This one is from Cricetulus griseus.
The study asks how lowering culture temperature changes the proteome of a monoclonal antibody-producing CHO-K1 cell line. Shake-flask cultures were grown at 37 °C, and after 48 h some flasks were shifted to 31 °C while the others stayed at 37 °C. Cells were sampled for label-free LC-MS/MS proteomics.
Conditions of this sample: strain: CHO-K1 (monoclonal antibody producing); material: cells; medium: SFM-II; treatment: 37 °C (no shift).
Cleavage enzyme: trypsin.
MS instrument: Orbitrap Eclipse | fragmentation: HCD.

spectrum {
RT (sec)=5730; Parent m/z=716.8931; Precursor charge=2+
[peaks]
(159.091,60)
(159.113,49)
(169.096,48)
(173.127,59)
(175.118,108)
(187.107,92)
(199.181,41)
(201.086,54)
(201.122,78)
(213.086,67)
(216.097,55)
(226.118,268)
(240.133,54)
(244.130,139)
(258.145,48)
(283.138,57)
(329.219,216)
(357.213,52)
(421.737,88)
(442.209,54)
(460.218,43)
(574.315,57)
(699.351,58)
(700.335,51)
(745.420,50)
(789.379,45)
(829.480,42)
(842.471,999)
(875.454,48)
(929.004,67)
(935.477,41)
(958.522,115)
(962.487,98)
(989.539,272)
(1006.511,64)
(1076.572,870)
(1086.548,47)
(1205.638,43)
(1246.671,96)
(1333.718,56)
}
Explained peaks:
y1 175.118
y6 745.420
y7 842.471
y7++ 421.737
y8 989.539
y9 1076.572
y11 1246.671
y12 1333.718
b2 187.107
b3 244.130
b4 357.213
b2-H2O 169.096
b3-H2O 226.118
a2 159.113
a4 329.219
int IS-CO 173.127
int IS 201.122
int NT 216.097
int SGI-H2O 240.133
int SGI 258.145
int FPNT 460.218
Shortlist:
  VSGISFPNTELLR (confidence 0.99)
PTMs: none
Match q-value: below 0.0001
Observed mass: 1431.772 Da